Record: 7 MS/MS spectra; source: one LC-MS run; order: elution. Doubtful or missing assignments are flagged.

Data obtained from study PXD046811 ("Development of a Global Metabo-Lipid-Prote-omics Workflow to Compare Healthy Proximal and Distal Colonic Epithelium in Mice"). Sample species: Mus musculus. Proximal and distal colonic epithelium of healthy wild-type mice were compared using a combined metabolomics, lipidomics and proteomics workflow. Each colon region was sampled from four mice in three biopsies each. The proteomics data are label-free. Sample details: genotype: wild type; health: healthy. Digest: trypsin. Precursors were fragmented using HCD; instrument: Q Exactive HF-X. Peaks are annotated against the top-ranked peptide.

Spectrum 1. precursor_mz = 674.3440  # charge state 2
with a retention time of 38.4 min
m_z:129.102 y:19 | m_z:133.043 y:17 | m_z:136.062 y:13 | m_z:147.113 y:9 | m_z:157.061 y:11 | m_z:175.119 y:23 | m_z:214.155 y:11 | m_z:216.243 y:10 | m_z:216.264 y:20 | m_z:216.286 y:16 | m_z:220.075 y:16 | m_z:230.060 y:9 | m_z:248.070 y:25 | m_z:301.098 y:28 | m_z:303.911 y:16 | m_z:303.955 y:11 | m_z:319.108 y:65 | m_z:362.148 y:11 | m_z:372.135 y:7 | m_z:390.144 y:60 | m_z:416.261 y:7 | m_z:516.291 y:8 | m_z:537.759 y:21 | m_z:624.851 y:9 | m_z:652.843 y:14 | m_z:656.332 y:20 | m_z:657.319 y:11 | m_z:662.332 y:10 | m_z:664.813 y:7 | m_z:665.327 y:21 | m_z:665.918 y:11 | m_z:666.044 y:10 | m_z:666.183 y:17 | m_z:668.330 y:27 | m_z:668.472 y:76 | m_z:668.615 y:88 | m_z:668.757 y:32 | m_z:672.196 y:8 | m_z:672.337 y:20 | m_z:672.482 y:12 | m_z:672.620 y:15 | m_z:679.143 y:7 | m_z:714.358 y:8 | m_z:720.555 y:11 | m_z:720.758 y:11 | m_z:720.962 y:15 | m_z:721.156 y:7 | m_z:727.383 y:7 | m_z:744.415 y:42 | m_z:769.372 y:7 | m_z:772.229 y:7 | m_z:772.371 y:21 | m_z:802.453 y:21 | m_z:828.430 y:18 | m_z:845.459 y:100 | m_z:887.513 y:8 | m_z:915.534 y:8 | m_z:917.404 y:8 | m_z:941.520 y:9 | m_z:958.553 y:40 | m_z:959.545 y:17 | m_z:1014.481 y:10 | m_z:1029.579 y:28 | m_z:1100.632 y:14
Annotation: 175.12 (y1), 516.29 (y4), 744.42 (y6), 845.46 (y7), 958.55 (y8), 1029.58 (y9), 1100.63 (y10), 248.07 (b2), 319.11 (b3), 390.14 (b4), 537.76 (b10 2+), 727.38 (y6-NH3), 828.43 (y7-NH3), 941.52 (y8-NH3), 230.06 (b2-H2O), 301.10 (b3-H2O), 372.14 (b4-H2O), 133.04 (a1), 220.08 (a2), 362.15 (a4)
Top candidate: C(cam)SAAITGK(carb)NQVR
Confidence: 0.90
Next best: nothing close
Explained intensity: 43%
Bond coverage: 8 of 11

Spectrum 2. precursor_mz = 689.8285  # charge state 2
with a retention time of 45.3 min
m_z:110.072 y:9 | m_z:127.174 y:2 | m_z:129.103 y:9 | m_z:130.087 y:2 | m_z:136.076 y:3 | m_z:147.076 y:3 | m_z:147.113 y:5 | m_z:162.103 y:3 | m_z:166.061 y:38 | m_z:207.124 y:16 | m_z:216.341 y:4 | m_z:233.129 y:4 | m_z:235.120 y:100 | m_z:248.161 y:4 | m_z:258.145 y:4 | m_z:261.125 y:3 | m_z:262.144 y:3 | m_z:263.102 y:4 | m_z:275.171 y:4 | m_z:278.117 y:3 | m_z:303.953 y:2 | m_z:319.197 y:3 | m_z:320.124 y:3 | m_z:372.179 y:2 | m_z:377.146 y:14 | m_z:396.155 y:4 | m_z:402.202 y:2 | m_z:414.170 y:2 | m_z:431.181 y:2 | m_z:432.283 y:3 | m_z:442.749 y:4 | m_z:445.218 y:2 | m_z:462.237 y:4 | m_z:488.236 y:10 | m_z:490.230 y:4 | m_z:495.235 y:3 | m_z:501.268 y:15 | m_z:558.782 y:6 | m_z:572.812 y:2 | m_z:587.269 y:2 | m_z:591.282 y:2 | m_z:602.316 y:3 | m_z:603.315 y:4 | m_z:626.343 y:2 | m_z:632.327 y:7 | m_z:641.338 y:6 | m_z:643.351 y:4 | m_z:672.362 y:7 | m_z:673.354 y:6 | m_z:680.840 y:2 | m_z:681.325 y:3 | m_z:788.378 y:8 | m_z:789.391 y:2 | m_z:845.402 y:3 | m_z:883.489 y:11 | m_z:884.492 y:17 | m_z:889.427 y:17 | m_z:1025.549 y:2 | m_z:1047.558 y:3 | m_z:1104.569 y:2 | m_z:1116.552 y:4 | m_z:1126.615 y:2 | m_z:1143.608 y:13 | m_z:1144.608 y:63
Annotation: 147.11 (y1), 262.14 (y2), 488.24 (y4), 673.35 (y6), 788.38 (y7), 889.43 (y8), 445.22 (y8 2+), 1116.55 (y11), 558.78 (y11 2+), 263.10 (b2), 320.12 (b3), 377.15 (b4), 490.23 (b5), 591.28 (b6), 129.10 (y1-H2O), 130.09 (y1-NH3), 462.24 (a5)
Top candidate: DFGGITN(deam)GKPEDK
Confidence: 0.99
Next best: nothing close
Explained intensity: 20%
Bond coverage: 9 of 12

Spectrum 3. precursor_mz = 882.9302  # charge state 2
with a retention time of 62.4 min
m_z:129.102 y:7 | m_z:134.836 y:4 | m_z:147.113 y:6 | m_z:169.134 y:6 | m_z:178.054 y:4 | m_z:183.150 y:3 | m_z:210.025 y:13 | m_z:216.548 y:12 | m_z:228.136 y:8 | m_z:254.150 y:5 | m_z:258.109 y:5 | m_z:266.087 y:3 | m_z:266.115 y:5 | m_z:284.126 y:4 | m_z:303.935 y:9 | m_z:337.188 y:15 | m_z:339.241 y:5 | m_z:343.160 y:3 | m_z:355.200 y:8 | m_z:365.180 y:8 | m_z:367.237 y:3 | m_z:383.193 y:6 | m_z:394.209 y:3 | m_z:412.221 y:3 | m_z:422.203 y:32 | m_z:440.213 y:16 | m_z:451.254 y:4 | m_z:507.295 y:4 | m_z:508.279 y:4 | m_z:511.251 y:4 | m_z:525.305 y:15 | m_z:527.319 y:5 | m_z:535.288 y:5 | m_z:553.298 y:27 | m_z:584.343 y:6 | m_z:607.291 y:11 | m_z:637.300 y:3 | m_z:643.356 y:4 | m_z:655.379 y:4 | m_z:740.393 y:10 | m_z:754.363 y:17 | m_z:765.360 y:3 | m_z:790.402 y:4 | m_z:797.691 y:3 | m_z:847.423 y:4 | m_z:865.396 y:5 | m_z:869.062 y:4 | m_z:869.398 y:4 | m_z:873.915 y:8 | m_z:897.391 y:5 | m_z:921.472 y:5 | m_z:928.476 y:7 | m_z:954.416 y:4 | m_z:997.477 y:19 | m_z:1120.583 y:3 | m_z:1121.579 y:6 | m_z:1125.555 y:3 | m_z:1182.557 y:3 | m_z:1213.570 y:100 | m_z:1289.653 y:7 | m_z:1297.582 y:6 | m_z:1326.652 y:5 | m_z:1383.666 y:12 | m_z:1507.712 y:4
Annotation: 740.39 (y6), 997.48 (y8), 1182.56 (y11), 1297.58 (y12), 1507.71 (y14), 754.36 (y14 2+), 258.11 (b2), 865.40 (b9), 873.92 (precursor-H2O 2+)
Top candidate: QEPLN(deam)GGAPC(cam)PPLEER
Confidence: 0.55
Next best: nothing close

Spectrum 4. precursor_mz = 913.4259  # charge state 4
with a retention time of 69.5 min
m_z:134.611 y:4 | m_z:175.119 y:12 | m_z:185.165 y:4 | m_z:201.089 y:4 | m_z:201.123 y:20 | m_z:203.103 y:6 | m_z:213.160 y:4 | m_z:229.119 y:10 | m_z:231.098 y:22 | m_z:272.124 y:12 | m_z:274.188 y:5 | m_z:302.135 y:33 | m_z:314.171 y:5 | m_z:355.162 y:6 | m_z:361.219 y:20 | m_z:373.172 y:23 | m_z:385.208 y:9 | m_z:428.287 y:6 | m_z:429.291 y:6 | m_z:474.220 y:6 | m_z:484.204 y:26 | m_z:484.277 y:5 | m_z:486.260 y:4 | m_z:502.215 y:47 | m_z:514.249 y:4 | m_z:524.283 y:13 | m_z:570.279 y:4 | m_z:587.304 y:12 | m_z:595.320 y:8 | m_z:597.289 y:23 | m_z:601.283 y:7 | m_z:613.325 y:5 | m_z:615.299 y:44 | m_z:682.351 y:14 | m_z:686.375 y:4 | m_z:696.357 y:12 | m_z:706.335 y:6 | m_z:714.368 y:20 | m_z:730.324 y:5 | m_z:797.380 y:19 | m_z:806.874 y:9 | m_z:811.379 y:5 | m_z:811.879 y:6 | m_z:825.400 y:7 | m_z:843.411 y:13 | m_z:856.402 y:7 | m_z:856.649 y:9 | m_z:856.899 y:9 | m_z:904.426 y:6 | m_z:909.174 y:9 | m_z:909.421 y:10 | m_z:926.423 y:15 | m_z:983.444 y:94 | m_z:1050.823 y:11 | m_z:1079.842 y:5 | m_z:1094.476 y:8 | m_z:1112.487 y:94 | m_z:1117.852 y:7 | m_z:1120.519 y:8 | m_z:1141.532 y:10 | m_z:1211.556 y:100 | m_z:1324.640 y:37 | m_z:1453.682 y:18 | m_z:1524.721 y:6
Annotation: no ion series assigned
Top candidate: no confident match

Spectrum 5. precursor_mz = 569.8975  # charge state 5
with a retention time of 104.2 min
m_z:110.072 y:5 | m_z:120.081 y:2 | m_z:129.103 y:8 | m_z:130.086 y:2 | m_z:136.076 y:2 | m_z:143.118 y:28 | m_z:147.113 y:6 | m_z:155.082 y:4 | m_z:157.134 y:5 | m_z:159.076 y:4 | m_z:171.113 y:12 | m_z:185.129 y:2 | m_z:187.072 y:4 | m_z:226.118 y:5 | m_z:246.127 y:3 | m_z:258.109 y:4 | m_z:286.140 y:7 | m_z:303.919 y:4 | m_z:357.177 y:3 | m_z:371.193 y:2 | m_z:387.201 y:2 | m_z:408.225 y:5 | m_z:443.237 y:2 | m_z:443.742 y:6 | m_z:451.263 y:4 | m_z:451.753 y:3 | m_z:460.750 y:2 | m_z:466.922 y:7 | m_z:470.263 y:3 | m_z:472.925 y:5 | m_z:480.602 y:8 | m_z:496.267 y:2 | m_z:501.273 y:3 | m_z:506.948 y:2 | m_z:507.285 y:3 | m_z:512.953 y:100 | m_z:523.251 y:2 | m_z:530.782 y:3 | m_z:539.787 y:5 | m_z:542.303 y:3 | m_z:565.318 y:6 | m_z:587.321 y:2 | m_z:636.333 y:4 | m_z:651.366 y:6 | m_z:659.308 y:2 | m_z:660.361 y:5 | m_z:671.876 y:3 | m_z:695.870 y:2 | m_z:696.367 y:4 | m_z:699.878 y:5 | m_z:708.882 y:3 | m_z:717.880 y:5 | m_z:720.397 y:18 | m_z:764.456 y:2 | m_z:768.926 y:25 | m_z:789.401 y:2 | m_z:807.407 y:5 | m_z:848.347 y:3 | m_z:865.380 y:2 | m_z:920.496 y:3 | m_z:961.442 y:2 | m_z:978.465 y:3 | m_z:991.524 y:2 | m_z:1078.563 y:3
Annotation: 147.11 (y1), 807.41 (y7), 920.50 (y8), 460.75 (y8 2+), 991.52 (y9), 496.27 (y9 2+), 1078.56 (y10), 539.79 (y10 2+), 660.36 (y13 2+), 708.88 (y14 2+), 472.93 (y14 3+), 171.11 (b2), 286.14 (b3), 357.18 (b4), 470.26 (b5), 129.10 (y1-H2O), 130.09 (y1-NH3), 789.40 (y7-H2O), 530.78 (y10-H2O 2+), 587.32 (y11-H2O 2+), 699.88 (y14-H2O 2+), 143.12 (a2), 226.12 (internal PGA), 258.11 (internal ADA), 371.19 (internal ADAL), 110.07 (immonium H)
Top candidate: VADALANAAGHLD(-h2o)DLPGALSALSDLHAHK
Confidence: 0.15
Next best: VADALANAAGHLDD(-h2o)LPGALSALSDLHAHK (0.15)
These differ only in where the modification sits.

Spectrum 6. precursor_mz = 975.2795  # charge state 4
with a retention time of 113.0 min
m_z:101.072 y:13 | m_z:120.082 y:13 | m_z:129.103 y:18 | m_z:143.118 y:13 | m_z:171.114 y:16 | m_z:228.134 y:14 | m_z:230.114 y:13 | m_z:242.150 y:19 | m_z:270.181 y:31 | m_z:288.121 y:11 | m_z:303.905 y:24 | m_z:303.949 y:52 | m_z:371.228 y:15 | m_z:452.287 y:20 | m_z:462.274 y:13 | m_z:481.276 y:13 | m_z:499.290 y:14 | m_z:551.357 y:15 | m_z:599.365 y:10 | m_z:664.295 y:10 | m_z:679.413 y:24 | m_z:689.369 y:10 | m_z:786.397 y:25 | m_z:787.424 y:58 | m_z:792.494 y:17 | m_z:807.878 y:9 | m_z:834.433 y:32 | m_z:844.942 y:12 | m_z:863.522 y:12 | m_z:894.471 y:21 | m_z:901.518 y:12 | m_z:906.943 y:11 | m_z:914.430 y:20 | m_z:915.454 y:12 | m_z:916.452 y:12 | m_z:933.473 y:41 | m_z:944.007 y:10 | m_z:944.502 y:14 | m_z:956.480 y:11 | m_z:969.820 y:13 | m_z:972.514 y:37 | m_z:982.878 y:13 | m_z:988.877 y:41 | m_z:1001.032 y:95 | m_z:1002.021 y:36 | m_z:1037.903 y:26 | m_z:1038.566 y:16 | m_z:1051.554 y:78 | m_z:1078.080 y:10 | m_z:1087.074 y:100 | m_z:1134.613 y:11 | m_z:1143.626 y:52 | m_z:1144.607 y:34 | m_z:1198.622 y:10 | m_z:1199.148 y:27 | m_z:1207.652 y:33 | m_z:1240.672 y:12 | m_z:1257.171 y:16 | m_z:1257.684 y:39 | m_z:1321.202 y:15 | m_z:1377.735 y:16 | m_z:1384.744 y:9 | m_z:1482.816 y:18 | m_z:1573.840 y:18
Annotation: 834.43 (y7), 1240.67 (y11), 1377.74 (y12), 689.37 (y12 2+), 1573.84 (y14), 787.42 (y14 2+), 844.94 (y15 2+), 894.47 (y16 2+), 944.01 (y17 2+), 972.51 (y18 2+), 1001.03 (y19 2+), 1051.55 (y20 2+), 1087.07 (y21 2+), 1207.65 (y23 2+), 1257.17 (y24 2+), 1321.20 (y25 2+), 1482.82 (y28 2+), 988.88 (y28 3+), 1037.90 (y29 3+), 171.11 (b2), 270.18 (b3), 371.23 (b4), 499.29 (b5), 786.40 (b8), 933.47 (b9), 1143.63 (b11), 1384.74 (b13), 129.10 (y1-H2O), 1078.08 (y21-H2O 2+), 1134.61 (y22-H2O 2+), 1198.62 (y23-H2O 2+), 1199.15 (y23-NH3 2+), 481.28 (b5-H2O), 915.45 (b9-H2O), 916.45 (b9-NH3), 143.12 (a2), 228.13 (internal QV), 230.11 (internal TQ), 242.15 (internal LQ), 288.12 (internal SEA), 452.29 (internal PLLQ), 551.36 (internal PLLQV), 679.41 (internal PLLQVQ), 101.07 (immonium Q), 120.08 (immonium F), 944.50 (y17 2+ iso1)
Top candidate: GLVTQSEAFPLLQVQLATGGVVDPVHGVHLPQEVAYK isolated at M+1
Confidence: 0.99
Next best: nothing close
Explained intensity: 76%
Bond coverage: 21 of 36

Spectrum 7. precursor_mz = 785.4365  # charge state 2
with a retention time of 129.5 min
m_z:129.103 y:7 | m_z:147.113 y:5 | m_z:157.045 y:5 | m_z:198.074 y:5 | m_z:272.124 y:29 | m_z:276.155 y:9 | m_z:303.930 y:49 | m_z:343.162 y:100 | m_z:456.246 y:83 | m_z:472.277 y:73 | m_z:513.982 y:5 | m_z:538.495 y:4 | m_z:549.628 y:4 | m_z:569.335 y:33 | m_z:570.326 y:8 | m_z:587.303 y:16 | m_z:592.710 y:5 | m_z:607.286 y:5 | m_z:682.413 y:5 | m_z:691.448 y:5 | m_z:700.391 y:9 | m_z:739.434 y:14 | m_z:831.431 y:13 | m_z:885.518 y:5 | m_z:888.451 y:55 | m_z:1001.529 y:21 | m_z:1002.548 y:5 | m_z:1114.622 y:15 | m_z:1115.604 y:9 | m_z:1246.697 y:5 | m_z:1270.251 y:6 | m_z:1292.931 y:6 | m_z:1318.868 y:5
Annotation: 147.11 (y1), 276.16 (y2), 472.28 (y4), 587.30 (y5), 700.39 (y6), 831.43 (y7), 888.45 (y8), 1001.53 (y9), 1114.62 (y10), 272.12 (b2), 343.16 (b3), 456.25 (b4), 569.34 (b5), 682.41 (b6), 739.43 (b7), 129.10 (y1-H2O)
Top candidate: (carb)-DLAILLGMLDPVEK
Confidence: 0.90
Next best: nothing close
Explained intensity: 78%
Bond coverage: 11 of 13